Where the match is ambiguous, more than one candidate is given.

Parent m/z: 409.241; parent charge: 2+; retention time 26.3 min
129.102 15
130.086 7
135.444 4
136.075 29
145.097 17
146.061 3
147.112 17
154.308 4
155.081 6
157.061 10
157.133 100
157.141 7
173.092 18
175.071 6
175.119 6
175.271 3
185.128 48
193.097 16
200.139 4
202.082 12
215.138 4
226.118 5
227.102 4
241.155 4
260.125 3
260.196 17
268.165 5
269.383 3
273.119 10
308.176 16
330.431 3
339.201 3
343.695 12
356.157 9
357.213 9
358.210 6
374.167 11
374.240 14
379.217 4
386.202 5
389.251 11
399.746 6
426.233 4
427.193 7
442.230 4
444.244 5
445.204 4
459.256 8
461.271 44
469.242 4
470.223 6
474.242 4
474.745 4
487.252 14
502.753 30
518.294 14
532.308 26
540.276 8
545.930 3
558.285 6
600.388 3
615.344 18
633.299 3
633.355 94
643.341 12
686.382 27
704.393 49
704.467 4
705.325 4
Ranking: {"LATASNLK": "secure"}
Explained intensity: 69%
Backbone bonds with an ion: 7 of 7
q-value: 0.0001
Neutral mass: 816.467 Da
Stretches of unproven order: none
Fragment annotation:
129.102: y1-H2O
130.086: y1-NH3
145.097: internal AT-CO
147.112: y1
155.081: internal AT-H2O
157.133: a2
173.092: internal AT
185.128: b2
202.082: internal SN
260.125: internal TAS
260.196: y2
268.165: b3-H2O
273.119: internal ASN
308.176: y6-H2O 2+
339.201: b4-H2O
343.695: y7-H2O 2+
357.213: b4
374.167: internal TASN
374.240: y3
386.202: internal ASNL
426.233: b5-H2O
444.244: b5
461.271: y4
532.308: y5
540.276: b6-H2O
558.285: b6
615.344: y6-H2O
633.355: y6
686.382: y7-H2O
704.393: y7

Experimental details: Material from Marchantia polymorpha was analysed. Cleavage enzyme: trypsin. The fragmentation method was HCD, and the measurements were made on Orbitrap Exploris 480.